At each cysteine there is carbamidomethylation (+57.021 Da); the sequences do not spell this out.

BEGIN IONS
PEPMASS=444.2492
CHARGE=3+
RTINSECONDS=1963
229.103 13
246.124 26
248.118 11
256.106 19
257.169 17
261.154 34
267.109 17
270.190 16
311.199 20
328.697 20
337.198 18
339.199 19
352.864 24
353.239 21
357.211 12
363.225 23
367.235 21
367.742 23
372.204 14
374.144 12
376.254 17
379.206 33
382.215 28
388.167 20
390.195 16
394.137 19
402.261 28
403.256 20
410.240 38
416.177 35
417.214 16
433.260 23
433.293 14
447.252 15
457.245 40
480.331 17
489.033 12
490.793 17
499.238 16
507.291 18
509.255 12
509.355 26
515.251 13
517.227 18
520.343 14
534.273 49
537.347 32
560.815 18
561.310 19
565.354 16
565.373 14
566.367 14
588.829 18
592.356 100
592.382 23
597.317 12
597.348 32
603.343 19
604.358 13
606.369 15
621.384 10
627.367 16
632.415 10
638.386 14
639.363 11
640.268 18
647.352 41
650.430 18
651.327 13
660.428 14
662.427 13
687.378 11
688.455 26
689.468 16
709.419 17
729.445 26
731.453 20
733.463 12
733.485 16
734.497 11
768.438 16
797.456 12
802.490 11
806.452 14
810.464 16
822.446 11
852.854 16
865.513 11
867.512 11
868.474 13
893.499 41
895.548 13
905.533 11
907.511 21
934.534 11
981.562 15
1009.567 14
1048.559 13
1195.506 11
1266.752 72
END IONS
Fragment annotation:
592.356,y10++
534.273,y4
893.499,b8-CH4SO
647.352,y5
261.154,y2
507.291,y8++
372.204,y6-NH3++
733.463,b7-CH4SO
797.456,b7
357.211,y3-NH3
Best match: M(ox)GLRPILCINK
Confidence: 0.90
Theoretical neutral mass: 1329.7261 Da
Order not fixed by the main ion series: G2-L3, R4-I6, C8-I9, N10-K11

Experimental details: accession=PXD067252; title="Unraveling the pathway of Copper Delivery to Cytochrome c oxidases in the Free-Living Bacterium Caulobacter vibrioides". Taxon: Caulobacter vibrioides NA1000. Sample details: strain: NA1000; material: whole cells. Proteolysis was carried out with trypsin. The data come from timsTOF Pro.